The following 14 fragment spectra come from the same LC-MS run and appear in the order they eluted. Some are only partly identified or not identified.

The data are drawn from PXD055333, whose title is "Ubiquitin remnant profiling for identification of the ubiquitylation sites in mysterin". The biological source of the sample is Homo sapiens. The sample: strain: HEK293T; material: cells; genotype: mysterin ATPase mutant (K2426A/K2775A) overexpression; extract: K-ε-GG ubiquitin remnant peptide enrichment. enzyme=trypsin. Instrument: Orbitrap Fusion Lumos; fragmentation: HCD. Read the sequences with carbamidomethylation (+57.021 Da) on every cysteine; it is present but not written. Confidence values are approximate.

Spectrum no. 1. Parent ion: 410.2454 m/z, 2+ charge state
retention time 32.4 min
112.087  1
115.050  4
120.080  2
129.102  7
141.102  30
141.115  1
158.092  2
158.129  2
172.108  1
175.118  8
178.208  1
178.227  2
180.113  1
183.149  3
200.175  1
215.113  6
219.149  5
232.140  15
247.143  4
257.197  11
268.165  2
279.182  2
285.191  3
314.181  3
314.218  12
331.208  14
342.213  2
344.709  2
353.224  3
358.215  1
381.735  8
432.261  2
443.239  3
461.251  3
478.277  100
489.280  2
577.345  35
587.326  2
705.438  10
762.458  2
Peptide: unidentified

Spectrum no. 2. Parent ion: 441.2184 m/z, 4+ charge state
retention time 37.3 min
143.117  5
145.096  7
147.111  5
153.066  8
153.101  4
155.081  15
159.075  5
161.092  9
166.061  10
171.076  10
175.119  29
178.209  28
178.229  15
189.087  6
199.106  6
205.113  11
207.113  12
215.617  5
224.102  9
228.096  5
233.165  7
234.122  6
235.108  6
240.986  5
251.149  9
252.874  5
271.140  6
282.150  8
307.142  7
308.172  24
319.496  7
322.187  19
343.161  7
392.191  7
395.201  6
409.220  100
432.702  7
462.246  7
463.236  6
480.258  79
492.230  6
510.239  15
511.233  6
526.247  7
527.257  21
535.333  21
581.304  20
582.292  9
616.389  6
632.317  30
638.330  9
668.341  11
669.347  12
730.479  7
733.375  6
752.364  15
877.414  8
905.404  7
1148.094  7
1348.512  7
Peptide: VAHSDK[+114.0429]PGSTSTASFR
Chance of being right: 0.99
Annotation:
- a2, 143.117
- b2-18, 153.101
- PG internal, 155.081
- AS internal, 159.075
- ST-28 internal, 161.092
- ST-18 internal, 171.076
- y1, 175.119
- ST internal, 189.087
- y3(2+), 205.113
- SF-28 internal, 207.113
- SF internal, 235.108
- y5-18(2+), 282.150
- b3, 308.172
- y2, 322.187
- PGST internal, 343.161
- y3-17, 392.191
- b4, 395.201
- y3, 409.220
- y4-18, 462.246
- y4-17, 463.236
- y4, 480.258
- b5, 510.239
- y5, 581.304
- y6, 668.341
- b6, 752.364

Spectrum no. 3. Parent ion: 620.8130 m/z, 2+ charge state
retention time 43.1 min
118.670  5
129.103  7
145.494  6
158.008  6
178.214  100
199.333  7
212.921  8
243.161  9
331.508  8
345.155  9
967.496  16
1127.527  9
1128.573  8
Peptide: ICANK[+114.0429]YMVK
Chance of being right: 0.85
Not ruled out: something unlisted, 0.15
Annotation:
- y1-18, 129.103
- b3, 345.155
- y7, 967.496
- y8, 1127.527

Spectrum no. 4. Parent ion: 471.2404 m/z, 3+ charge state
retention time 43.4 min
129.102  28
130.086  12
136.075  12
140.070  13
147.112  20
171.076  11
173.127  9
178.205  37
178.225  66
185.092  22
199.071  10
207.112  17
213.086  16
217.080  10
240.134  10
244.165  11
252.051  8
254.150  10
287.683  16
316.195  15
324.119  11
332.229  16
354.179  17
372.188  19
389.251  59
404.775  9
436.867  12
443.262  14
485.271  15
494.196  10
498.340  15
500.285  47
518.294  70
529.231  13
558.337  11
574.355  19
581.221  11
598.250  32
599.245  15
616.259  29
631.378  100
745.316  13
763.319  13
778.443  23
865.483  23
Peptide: QTESTSFLEK[+114.0429]K
Chance of being right: 0.99
Annotation:
- y1-18, 129.102
- y1-17, 130.086
- y1, 147.112
- ES-18 internal, 199.071
- b2-17, 213.086
- ES internal, 217.080
- y4(2+), 316.195
- EK[+114.0429]-18 internal, 354.179
- EK[+114.0429] internal, 372.188
- y2, 389.251
- LEK[+114.0429] internal, 485.271
- y3-18, 500.285
- y3, 518.294
- b5-18, 529.231
- b6-18, 616.259
- y4, 631.378
- b7-18, 763.319
- y5, 778.443
- y6, 865.483

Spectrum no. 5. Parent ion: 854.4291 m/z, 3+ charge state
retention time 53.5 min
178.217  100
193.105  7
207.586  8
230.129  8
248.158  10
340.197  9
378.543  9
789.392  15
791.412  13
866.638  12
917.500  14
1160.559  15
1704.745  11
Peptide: K[+114.0429]PYQLIAQDNETEKPIDSETK
Chance of being right: 0.60
Not ruled out: something unlisted, 0.40
Annotation:
- y2, 248.158
- b2, 340.197
- y7, 789.392
- y8, 917.500

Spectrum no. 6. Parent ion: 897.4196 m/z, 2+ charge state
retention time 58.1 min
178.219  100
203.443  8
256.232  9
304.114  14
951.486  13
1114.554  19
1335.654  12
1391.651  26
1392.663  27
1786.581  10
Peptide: TSDVGGYYYEK[+114.0429]IER
Chance of being right: 0.90
Annotation:
- b3, 304.114
- y6, 951.486
- y7, 1114.554
- y10, 1391.651
- y10 isotope, 1392.663

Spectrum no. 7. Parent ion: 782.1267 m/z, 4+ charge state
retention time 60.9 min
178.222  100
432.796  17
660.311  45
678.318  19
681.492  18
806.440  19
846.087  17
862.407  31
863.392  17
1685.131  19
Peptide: KPSPDPALTTK[+114.0429]STLTSSYNCPSPYADGR
Chance of being right: 0.50
Not ruled out: K[+114.0429]PSPDPALTTKSTLTSSYNCPSPYADGR, 0.10; something unlisted, 0.40
Localization is not certain.
Annotation for the first candidate:
- y6-18, 660.311
- y6, 678.318
- b8, 806.440
- y8, 862.407

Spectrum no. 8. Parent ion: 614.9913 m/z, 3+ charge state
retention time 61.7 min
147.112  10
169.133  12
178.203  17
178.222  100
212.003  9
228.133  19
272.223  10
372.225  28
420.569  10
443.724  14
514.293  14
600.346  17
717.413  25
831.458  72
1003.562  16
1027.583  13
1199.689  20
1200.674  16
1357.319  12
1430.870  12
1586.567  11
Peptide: VQEAESPVFK[+114.0429]ELPGAK
Chance of being right: 0.90
Annotation:
- y1, 147.112
- b2, 228.133
- y4, 372.225
- y10(2+), 600.346
- y8, 1003.562
- y10, 1199.689

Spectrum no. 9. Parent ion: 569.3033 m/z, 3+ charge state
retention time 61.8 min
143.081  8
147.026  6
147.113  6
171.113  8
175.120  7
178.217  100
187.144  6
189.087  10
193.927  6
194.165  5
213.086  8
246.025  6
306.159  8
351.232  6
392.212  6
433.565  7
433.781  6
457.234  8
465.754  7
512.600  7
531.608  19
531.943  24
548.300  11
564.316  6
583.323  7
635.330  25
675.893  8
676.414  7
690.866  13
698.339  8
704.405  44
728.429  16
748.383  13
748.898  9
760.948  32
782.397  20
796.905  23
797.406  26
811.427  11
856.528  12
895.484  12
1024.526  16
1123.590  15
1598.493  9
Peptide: LPDEKVELFSK[+114.0429]MR
Chance of being right: 0.99
Annotation:
- y1, 175.120
- y2, 306.159
- y12(3+), 531.608
- y12(3+) isotope, 531.943
- y3, 548.300
- y4, 635.330
- y10(2+), 690.866
- PDEKVE internal, 698.339
- y11(2+), 748.383
- y5, 782.397
- y12(2+), 796.905
- y12(2+) isotope, 797.406
- b7, 811.427
- y6, 895.484
- y7, 1024.526
- y8, 1123.590

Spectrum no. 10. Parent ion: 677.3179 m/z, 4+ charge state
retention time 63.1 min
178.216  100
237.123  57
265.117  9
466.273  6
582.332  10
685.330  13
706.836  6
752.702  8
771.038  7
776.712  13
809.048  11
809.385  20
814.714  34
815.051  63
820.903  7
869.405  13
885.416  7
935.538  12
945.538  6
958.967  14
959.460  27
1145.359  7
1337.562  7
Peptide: TYDATTHFETTCDDIK[+114.0429]NIYKR
Chance of being right: 0.75
Not ruled out: TYDATTHFETTCDDIKNIYK[+114.0429]R, 0.10
Localization is not certain.
Annotation for the first candidate:
- a2, 237.123
- b2, 265.117
- y3, 466.273
- y8(2+), 582.332
- y15(3+), 685.330
- y17(3+), 752.702
- y19(3+), 814.714
- y19(3+) isotope, 815.051
- y12(2+), 820.903
- y13(2+), 885.416
- y6, 935.538
- y14(2+), 958.967

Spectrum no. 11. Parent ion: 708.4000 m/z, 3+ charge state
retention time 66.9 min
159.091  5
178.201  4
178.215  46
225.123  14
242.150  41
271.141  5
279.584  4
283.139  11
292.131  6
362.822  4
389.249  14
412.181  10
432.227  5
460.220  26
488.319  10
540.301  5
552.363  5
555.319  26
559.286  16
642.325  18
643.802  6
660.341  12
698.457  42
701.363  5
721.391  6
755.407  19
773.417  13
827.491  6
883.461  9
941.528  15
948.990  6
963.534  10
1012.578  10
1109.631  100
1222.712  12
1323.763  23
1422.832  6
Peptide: LQPAYQVTLPGQEPIVK[+114.0429]K
Chance of being right: 0.99
Annotation:
- b2-17, 225.123
- b2, 242.150
- PGQ internal, 283.139
- YQ internal, 292.131
- y2, 389.249
- PGQE internal, 412.181
- QPAY internal, 460.220
- y3, 488.319
- y9(2+), 555.319
- PAYQV internal, 559.286
- y5, 698.457
- b6, 701.363
- y6, 827.491
- b8-18, 883.461
- y16(2+), 941.528
- y8, 1012.578
- y9, 1109.631
- y10, 1222.712
- y11, 1323.763
- y12, 1422.832

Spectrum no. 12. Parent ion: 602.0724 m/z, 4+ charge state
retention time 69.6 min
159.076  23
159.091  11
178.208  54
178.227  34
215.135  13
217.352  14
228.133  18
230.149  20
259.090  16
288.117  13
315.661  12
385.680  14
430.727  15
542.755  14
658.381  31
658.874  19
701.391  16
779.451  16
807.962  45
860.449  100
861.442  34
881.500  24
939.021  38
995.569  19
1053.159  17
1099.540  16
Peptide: TGEEINFGK[+114.0429]LITKPSEGTTLR
Chance of being right: 0.85
Not ruled out: something unlisted, 0.15
Annotation:
- b2, 159.076
- IN internal, 228.133
- TK internal, 230.149
- EE internal, 259.090
- b3, 288.117
- y8(2+), 430.727
- y12(2+), 658.381
- y13(2+), 779.451
- y14(2+), 807.962
- y8, 860.449
- y15(2+), 881.500

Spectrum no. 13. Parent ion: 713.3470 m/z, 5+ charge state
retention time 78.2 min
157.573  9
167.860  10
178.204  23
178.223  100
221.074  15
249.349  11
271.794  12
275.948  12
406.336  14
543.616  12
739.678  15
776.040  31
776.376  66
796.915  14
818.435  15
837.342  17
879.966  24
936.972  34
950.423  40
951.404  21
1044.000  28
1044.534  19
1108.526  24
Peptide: SDYDREALLGVQEDVDEYVK[+114.0429]LGHEEQQKR
Chance of being right: 0.30
Not ruled out: SDYDREALLGVQEDVDEYVKLGHEEQQK[+114.0429]R, 0.30; something unlisted, 0.40
Localization is not certain.
Annotation for the first candidate:
- y12(3+), 543.616
- b7, 837.342
- y14(2+), 936.972
- b8, 950.423
- y16(2+), 1044.000
- y17(2+), 1108.526

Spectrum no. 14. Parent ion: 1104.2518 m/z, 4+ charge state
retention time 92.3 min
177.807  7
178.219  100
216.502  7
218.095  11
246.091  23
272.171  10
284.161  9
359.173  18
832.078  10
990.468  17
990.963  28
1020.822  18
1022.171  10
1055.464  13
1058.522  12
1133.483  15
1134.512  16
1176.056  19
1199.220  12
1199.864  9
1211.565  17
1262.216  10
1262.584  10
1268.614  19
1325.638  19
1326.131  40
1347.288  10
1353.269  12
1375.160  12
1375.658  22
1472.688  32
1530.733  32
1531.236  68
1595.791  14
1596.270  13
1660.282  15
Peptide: NMIENSMFEEEPDVVDLAK[+114.0429]EPCLHPLEPDEVEYEPR
Chance of being right: 0.90
Annotation:
- a2, 218.095
- b2, 246.091
- y2, 272.171
- b3, 359.173
- y16(2+), 990.468
- y16(2+) isotope, 990.963
- y25(3+), 1020.822
- y18(2+), 1176.056
- y19(2+), 1211.565
- y21(2+), 1325.638
- y21(2+) isotope, 1326.131
- y22(2+), 1375.160
- y11, 1375.658
- y12, 1472.688
- y25(2+), 1530.733
- y25(2+) isotope, 1531.236